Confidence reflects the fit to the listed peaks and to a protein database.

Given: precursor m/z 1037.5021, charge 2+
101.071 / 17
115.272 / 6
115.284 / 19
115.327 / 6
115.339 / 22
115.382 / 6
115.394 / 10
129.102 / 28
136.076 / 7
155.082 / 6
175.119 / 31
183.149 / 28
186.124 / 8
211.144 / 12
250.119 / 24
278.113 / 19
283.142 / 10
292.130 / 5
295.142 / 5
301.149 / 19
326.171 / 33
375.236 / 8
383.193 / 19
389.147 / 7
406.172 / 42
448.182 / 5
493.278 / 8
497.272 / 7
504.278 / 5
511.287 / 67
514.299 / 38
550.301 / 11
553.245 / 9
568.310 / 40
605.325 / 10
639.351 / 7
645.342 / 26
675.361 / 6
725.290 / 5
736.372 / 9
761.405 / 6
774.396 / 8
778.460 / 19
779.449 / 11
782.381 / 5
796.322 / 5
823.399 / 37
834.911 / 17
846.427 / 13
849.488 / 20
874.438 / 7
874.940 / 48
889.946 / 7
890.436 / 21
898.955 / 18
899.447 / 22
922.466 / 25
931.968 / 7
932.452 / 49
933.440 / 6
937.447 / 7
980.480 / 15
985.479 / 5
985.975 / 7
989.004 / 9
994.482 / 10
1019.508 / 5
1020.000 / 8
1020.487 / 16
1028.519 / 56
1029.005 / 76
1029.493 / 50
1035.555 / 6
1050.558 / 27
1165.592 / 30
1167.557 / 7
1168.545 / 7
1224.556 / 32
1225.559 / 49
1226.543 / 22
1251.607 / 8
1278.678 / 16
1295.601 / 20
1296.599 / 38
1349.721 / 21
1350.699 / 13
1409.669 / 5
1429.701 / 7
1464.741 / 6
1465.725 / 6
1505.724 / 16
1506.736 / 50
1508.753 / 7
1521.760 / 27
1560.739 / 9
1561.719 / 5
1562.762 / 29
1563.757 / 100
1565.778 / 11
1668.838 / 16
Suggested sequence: NYQFGDALDKVSMTESLR (very strong, 99%)
Modified residues: none
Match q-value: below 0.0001
From protein: VWFA domain-containing protein (Celly_2531, F0RIK4)
Residues whose order the peaks leave open: S16-L17
Fragment annotation:
406.172  b3
823.399  y7
175.119  y1
1165.592  y10
1521.760  y14
1050.558  y9
922.466  y8
250.119  a2
1349.721  y12
890.436  y16-NH3++
278.113  b2
898.955  y16++
834.911  y15++
101.071  Imm-Q
1278.678  y11
1668.838  y15
980.480  y17++
605.325  y5
736.372  y6
553.245  b4
375.236  y3
1251.607  b11
136.076  Imm-Y
889.946  y16-H2O++
389.147  b3-NH3
675.361  y12++
1464.741  y13
504.278  y4
448.182  QFGD internal
796.322  b7
725.290  b6

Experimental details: Species listed for the study: Cellulophaga lytica and Pseudosulfitobacter pseudonitzschiae. Experimental condition: material: cells from agar colonies; medium: RMAR agar (1.2% agar). Protein cleavage by trypsin. Spectra from Orbitrap Exploris 480, fragmentation method HCD.